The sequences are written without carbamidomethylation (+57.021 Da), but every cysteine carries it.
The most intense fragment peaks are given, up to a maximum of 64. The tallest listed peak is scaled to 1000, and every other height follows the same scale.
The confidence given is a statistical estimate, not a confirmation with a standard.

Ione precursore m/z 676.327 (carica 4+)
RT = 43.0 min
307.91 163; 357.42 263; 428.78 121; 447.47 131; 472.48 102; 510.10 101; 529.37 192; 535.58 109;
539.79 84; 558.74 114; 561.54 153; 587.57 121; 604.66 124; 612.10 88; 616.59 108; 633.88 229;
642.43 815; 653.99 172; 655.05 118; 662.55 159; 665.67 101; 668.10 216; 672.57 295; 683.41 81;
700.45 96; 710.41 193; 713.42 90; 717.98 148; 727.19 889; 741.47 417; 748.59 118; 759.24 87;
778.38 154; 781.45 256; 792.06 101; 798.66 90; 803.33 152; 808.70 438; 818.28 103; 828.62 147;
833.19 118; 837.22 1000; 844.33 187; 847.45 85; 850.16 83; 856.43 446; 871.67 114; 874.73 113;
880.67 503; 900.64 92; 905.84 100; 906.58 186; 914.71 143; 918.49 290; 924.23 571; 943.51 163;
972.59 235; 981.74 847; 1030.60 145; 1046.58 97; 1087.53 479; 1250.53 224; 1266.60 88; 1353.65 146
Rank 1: AGREDLVDSSGYVSGYKHAGTYNQK (very high)
Formula: C116H176N34O41
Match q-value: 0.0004
Species: Pogona vitticeps
Interpreted peaks:
ion	m/z
y_6	710.41
y_7	781.45
y_8	918.49
y_9	1046.58
y_11	1266.60
y_11(2+)	633.88
y_12	1353.65
y_13(2+)	727.19
y_14(2+)	808.70
y_15(2+)	837.22
y_16(2+)	880.67
y_17(2+)	924.23
y_18(2+)	981.74
b_5	529.37
b_6	642.43
b_7	741.47
b_8	856.43
b_8(2+)	428.78
b_9	943.51
b_9(2+)	472.48
b_10	1030.60
b_11	1087.53
b_12	1250.53
a_7	713.42
y_13-H2O(2+) or b_21(3+)	717.98

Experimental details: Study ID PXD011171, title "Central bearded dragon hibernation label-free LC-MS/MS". Taxonomy: Pogona vitticeps. Digested with trypsin. Acquisition was done on Orbitrap Fusion Lumos. The fragment scans are low resolution (about ±0.5 m/z).